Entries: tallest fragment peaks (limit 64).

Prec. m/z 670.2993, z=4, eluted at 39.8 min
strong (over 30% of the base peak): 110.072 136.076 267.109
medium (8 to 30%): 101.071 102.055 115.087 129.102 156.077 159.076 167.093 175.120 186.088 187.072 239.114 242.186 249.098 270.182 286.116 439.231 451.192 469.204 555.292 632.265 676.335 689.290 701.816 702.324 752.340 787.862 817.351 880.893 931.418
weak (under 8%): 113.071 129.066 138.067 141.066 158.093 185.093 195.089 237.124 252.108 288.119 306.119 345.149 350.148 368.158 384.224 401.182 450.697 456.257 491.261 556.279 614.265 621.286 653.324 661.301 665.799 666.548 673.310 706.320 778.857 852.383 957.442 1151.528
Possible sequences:
#1 HETTYGQTGEATGH(cam)GHSGHGQSTQR (prob. 50%)
#2 HETTYGQTGEATGHGH(cam)SGHGQSTQR (prob. 20%)
Marked peaks, assuming the first: Q immonium (101.071); E immonium (102.055); H immonium (110.072); Y immonium (136.076); internal TG-H2O (141.066); y1-NH3 (158.093); internal TG (159.076); internal GH-CO (167.093); y1 (175.120); internal GQ (186.088); internal GE (187.072); internal GH (195.089); y4-H2O(2+) (237.124); a2 (239.114); b2-H2O (249.098); internal GH(cam) (252.108); b2 (267.109); internal TGE (288.119); b6(2+) (345.149); b3-H2O (350.148); b3 (368.158); b8-H2O(2+) (450.697); b4-H2O (451.192); b4 (469.204); y4 (491.261); b5-H2O (614.265); y18(3+) (621.286); b5 (632.265); precursor-H2O(4+) (665.799); y12(2+) (673.310); y6 (676.335); b6 (689.290); y13(2+) (701.816); y13(2+) isotope (702.324); y14(2+) (752.340); y15-H2O(2+) (778.857); y15(2+) (787.862); b7 (817.351); y16(2+) (852.383); y17(2+) (880.893); y18(2+) (931.418); y9 (957.442); y11 (1151.528)

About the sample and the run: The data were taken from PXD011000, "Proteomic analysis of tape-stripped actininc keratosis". The material is from Homo sapiens. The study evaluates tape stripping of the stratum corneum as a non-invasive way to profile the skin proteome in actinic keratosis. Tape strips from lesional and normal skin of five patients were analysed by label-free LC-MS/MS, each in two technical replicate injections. The sample: material: skin stratum corneum (tape strip); clinical group: actinic keratosis lesion. Proteolysis was carried out with trypsin. Instrument: Q Exactive; fragmentation: HCD.